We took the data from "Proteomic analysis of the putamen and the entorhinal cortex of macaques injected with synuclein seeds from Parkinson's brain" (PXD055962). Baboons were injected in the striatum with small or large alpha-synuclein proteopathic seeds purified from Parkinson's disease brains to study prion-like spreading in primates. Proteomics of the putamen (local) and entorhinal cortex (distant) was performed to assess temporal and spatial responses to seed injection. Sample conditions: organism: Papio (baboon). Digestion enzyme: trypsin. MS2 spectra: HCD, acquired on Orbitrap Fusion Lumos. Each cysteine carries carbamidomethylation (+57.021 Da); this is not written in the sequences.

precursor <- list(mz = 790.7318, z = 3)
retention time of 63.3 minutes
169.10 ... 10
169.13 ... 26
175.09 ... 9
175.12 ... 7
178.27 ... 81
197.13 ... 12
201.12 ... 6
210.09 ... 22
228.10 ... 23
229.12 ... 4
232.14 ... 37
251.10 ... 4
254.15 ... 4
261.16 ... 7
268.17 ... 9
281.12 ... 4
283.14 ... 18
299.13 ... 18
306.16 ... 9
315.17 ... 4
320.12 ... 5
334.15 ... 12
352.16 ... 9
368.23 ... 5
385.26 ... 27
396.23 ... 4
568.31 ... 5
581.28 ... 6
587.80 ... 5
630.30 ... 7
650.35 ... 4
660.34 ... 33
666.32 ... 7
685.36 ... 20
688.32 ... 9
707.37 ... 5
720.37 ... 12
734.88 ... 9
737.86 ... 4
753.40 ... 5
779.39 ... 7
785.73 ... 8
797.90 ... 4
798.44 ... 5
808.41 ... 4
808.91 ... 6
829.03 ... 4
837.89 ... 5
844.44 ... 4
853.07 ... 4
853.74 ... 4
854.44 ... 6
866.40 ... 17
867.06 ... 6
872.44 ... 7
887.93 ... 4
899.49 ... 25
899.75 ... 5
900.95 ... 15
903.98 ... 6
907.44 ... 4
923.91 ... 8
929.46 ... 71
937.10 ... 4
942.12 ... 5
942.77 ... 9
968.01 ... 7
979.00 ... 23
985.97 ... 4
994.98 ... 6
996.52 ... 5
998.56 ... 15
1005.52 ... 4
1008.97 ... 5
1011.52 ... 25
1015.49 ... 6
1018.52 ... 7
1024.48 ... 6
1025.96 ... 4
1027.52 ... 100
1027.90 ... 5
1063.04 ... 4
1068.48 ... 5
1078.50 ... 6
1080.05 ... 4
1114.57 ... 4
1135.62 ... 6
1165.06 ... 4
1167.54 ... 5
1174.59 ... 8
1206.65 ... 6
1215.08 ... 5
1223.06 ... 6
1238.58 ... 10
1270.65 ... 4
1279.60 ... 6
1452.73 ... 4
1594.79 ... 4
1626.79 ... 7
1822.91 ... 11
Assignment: GSTAPVGGGAFPTIIEREPWDGR
Match probability: 0.99
Modifications: none; Formula: C105H160N30O33; Monoisotopic mass: 2369.1764 Da; Precursor error: -1.2 ppm; Bonds covered: 12 of 22; From protein: Protein disulfide-isomerase A6 (PDIA6, A0A2I3M1I7); Precursor neutral mass: 2369.174 Da; Residues the ladder does not order: G1-T3, G9-A10, P12-T13, I14-E18, P19-D21
What each peak is:
y1	175.12
b3-H2O	228.10
y2	232.14
internal-PVG	254.15
internal-APV	268.17
b4-H2O	299.13
y5	630.30
b9-H2O	666.32
y12++	734.88
y13++	808.41
y13++ isotope	808.91
y15++	872.44
y16++	900.95
y17++	929.46
y18++	979.00
y19-H2O++	1018.52
y19++	1027.52
y20++	1063.04
y10	1270.65